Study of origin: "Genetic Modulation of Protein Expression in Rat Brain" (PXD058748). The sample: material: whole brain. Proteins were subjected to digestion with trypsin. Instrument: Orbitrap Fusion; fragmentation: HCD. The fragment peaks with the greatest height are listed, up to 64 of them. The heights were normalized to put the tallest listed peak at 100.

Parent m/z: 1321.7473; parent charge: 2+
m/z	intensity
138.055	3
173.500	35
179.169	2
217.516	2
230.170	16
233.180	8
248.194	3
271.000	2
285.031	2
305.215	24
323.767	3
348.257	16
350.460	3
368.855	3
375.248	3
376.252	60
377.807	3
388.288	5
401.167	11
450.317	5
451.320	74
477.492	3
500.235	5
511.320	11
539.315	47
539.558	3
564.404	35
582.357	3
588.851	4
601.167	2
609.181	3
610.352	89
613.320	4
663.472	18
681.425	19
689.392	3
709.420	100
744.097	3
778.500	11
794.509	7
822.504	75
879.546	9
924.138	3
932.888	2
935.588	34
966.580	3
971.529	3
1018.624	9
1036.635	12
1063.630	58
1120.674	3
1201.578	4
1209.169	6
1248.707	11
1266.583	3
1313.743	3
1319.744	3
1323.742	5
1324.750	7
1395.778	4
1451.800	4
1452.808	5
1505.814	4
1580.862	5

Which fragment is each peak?
451.320 y1; 564.404 y2; 663.472 y3; 778.500 y4; 879.546 y5; 966.580 y6; 1063.630 y7; 1248.707 y9; 1319.744 y10; 1505.814 y12; 376.252 b1; 539.315 b2; 610.352 b3; 709.420 b4; 822.504 b5; 935.588 b6; 1036.635 b7; 1323.742 b10; 1451.800 b12; 1018.624 b7-H2O; 348.257 a1; 511.320 a2; 582.357 a3; 681.425 a4; 794.509 a5; 401.167 PSTD internal; 500.235 PSTDV internal; 613.320 PSTDVL internal; 305.215 intact tag; 1324.750 b10 M+1; 1452.808 b12 M+1

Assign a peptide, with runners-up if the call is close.
* [TMTpro]-AYAVLLTTGEAGQPSTDVLK[TMTpro], probability 99%

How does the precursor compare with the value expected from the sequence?
That is an error of -0.9 ppm, since the calculated m/z is 1321.7485.